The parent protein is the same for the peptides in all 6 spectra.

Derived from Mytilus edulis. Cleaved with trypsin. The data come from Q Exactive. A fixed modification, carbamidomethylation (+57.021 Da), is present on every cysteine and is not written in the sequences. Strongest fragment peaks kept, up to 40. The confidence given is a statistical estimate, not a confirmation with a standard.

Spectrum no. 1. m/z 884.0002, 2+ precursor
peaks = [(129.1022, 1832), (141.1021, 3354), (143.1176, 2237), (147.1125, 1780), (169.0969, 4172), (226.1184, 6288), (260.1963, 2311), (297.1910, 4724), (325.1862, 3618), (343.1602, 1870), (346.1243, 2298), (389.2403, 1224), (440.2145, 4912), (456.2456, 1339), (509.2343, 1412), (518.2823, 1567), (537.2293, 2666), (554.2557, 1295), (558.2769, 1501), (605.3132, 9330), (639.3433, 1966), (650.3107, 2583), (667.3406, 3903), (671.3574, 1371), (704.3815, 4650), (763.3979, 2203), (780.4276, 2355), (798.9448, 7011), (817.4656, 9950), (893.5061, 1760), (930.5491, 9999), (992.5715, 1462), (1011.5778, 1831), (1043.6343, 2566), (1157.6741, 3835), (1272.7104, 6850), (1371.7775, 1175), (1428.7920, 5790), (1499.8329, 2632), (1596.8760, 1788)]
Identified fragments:
m/z 147.11: y1+ +K
m/z 260.20: y2+ +I
m/z 389.24: y3+ +E
m/z 518.28: y4+ +E
m/z 605.31: y5+ +S
m/z 704.38: y6+ +V
m/z 817.47: y7+ +L
m/z 930.55: y8+ +I
m/z 1043.63: y9+ +L
m/z 1157.67: y10+ +N
m/z 1272.71: y11+ +D
m/z 1371.78: y12+ +V
m/z 1428.79: y13+ +G
m/z 1499.83: y14+ +A
m/z 1596.88: y15+ +P
m/z 798.94: y15++
m/z 129.10: y1-H2O+
m/z 143.12: a2+
m/z 141.10: int PA-CO
m/z 169.10: int PA
m/z 226.12: int PAG
m/z 325.19: int VPAG
m/z 343.16: int DNL
m/z 346.12: int SEE
m/z 440.21: int PAGVD
m/z 456.25: int DNLI
m/z 554.26: int PAGVDN
Peptide: AVPAGVDNLILVSEEIK
Match confidence: 0.99

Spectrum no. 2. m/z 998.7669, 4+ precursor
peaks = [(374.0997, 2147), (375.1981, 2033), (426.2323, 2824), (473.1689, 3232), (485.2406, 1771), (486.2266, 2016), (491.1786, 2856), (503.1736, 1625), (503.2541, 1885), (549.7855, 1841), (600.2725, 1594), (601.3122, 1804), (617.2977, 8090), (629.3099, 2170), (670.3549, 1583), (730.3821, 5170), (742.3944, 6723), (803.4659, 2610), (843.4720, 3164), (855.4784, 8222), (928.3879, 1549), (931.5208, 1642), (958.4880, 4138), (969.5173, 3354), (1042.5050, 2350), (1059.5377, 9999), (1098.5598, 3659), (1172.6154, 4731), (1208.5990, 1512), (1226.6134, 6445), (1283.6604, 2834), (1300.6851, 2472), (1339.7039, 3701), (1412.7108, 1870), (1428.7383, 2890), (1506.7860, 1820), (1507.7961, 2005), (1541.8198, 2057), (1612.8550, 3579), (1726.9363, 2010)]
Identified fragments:
m/z 375.20: y3+ +NNK
m/z 503.25: y4+ +Q
m/z 617.30: y5+ +N
m/z 730.38: y6+ +L
m/z 843.47: y7+ +L
m/z 958.49: y8+ +D
m/z 1059.54: y9+ +T
m/z 1172.62: y10+ +I
m/z 1300.69: y11+ +Q
m/z 1428.74: y12+ +Q
m/z 1541.82: y13+ +L
m/z 1612.86: y14+ +A
m/z 1283.66: y23++
m/z 629.31: b5+
m/z 742.39: b6+ +I
m/z 855.48: b7+ +I
m/z 969.52: b8+ +N
m/z 1098.56: b9+ +E
m/z 549.79: b9++
m/z 1226.61: b10+ +Q
m/z 1339.70: b11+ +I
m/z 670.35: b11++
m/z 485.24: y4-H2O+
m/z 486.23: y4-NH3+
m/z 600.27: y5-NH3+
m/z 1042.51: y9-NH3+
m/z 1208.60: b10-H2O+
m/z 601.31: a5+
m/z 426.23: int PTNL
Peptide: KELEEIINEQISEGNDPTNLIALQQITDLLNQNNK
Match confidence: 0.99

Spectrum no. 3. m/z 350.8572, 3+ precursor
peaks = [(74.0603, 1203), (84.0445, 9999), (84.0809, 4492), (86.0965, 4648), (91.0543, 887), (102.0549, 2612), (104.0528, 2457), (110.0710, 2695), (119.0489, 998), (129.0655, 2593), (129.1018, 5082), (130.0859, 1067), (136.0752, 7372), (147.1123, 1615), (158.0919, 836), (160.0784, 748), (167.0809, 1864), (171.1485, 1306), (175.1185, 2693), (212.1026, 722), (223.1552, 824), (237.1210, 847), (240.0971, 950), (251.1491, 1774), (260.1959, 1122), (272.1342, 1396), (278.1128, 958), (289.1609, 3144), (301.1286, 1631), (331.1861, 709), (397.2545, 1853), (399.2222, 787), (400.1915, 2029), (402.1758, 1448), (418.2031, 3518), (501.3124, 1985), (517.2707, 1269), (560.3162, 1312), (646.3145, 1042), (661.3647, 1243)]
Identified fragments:
m/z 175.12: y1+ +R
m/z 289.16: y2+ +N
m/z 418.20: y3+ +E
m/z 517.27: y4+ +V
m/z 646.31: y5+ +E
m/z 158.09: y1-NH3+
m/z 272.13: y2-NH3+
m/z 400.19: y3-H2O+
m/z 84.04: imm E-H2O
m/z 84.08: imm K-NH3
m/z 86.10: imm L/I
m/z 102.05: imm E
m/z 136.08: imm Y
Peptide: YKIEVENR
Match confidence: 0.98

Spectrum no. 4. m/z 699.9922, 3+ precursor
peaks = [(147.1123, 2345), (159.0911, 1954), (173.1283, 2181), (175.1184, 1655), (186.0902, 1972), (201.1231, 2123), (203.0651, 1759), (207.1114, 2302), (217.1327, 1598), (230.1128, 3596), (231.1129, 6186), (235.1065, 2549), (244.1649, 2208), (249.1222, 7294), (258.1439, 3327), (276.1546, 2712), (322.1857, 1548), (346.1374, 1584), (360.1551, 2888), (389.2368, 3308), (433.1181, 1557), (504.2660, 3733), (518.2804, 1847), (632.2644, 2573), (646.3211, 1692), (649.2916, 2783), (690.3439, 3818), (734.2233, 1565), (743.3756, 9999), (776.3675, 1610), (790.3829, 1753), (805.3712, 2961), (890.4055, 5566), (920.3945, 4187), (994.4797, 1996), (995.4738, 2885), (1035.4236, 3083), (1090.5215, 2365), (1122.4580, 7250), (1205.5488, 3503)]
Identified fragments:
m/z 147.11: y1+ +K
m/z 276.15: y2+ +E
m/z 389.24: y3+ +I
m/z 518.28: y4+ +E
m/z 776.37: y6+ +EE
m/z 890.41: y7+ +N
m/z 1090.52: y9+ +SI
m/z 1205.55: y10+ +D
m/z 230.11: b2+ +TQ
m/z 649.29: b6+
m/z 258.14: y2-H2O+
m/z 632.26: b6-NH3+
m/z 360.16: int PFD
Peptide: TQYAANPFDSINEEEIEK
Match confidence: 0.99

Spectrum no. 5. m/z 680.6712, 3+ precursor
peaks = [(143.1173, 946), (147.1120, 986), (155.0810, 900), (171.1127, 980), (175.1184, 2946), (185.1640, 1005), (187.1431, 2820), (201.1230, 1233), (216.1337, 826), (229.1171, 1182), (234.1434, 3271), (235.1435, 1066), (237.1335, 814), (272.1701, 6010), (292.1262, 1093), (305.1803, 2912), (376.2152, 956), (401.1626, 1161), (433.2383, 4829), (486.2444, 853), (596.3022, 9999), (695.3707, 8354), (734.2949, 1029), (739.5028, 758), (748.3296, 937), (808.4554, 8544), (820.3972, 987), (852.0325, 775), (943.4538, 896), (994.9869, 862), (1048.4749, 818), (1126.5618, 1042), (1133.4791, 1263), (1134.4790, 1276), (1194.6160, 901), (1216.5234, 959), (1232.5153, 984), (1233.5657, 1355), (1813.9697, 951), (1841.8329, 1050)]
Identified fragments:
m/z 147.11: y1+ +K
m/z 234.14: y2+ +S
m/z 305.18: y3+ +A
m/z 376.22: y4+ +A
m/z 433.24: y5+ +G
m/z 596.30: y6+ +Y
m/z 695.37: y7+ +V
m/z 808.46: y8+ +I
m/z 229.12: b2+ +LD
m/z 401.16: b4+ +GD
m/z 1133.48: b11+
m/z 216.13: y2-H2O+
m/z 201.12: a2+
m/z 292.13: int YGA
m/z 1134.48: b11+ 13C
Peptide: LDGDLSM[Oxidation]VGDNVIVYGAASK
Match confidence: 0.99

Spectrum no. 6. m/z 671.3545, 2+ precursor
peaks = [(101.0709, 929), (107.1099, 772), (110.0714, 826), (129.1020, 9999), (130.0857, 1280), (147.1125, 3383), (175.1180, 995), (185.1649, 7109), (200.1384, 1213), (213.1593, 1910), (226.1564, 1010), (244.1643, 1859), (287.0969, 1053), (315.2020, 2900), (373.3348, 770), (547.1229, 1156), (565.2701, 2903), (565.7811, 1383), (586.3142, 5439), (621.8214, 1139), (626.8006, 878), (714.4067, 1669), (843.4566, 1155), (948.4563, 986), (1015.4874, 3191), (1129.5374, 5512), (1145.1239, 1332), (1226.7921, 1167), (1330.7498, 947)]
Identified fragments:
m/z 147.11: y1+ +K
m/z 315.20: y3+ +PA
m/z 586.31: y6+ +PSS
m/z 714.41: y7+ +K
m/z 843.46: y8+ +E
m/z 1015.49: y10+ +GD
m/z 1129.54: y11+ +N
m/z 565.27: y11++
m/z 621.82: y12++ +L
m/z 213.16: b2+ +VL
m/z 129.10: y1-H2O+
m/z 130.09: y1-NH3+
m/z 200.14: y2-H2O+
m/z 185.16: a2+
m/z 287.10: int NGD
Peptide: VLNGDEKPSSPAK
Match confidence: 0.99

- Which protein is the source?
  ADD (MEDL_12448, A0A8S3QPR8).

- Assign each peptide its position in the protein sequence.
  KELEEIINEQISEGNDPTNLIALQQITDLLNQNNK (61-95), AVPAGVDNLILVSEEIK (317-333), LDGDLSMVGDNVIVYGAASK (530-549), TQYAANPFDSINEEEIEK (565-582), YKIEVENR (583-590), VLNGDEKPSSPAK (670-682).

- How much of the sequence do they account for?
  111 of 744 residues covered (15%).